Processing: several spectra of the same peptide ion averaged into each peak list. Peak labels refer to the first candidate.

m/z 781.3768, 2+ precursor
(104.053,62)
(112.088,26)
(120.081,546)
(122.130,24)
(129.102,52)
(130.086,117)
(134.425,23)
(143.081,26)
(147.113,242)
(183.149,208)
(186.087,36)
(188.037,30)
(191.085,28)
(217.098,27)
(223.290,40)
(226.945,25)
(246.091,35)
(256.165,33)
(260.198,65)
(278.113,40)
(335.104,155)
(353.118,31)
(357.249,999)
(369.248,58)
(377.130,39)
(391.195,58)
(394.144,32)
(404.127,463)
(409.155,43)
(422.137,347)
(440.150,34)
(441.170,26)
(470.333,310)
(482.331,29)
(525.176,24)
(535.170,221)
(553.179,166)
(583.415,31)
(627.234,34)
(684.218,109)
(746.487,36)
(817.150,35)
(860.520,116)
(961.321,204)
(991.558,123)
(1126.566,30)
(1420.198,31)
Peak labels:
147.113: y1 +K
260.198: y2 +L
357.249: y3 +P
470.333: y4 +L
583.415: y5 +L
746.487: y6 +Y
860.520: y7 +N
991.558: y8 +M
353.118: b3 +GM(+15.99)F(+0.98)
440.150: b4 +S
129.102: y1-H2O
130.086: y1-NH3
335.104: b3-H2O
422.137: b4-H2O
553.179: b5-H2O
684.218: b6-H2O
961.321: b8-H2O
246.091: MN internal
278.113: NY internal
377.130: MMN internal
391.195: NYL internal
409.155: MNY internal
104.053: M immonium
120.081: F immonium
Best match: GM(+15.99)F(+0.98)SMMNYLLPLK, very strong, 99%
Modifications: oxidation on M2 and deamidation on F3; Cleavages seen: 10 of 12; From protein: Phosphoenolpyruvate carboxykinase (ATP) (pckA, P22259); Taxon: Escherichia coli

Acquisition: Sample source (organism): Escherichia coli. Ion dissociation was performed by HCD.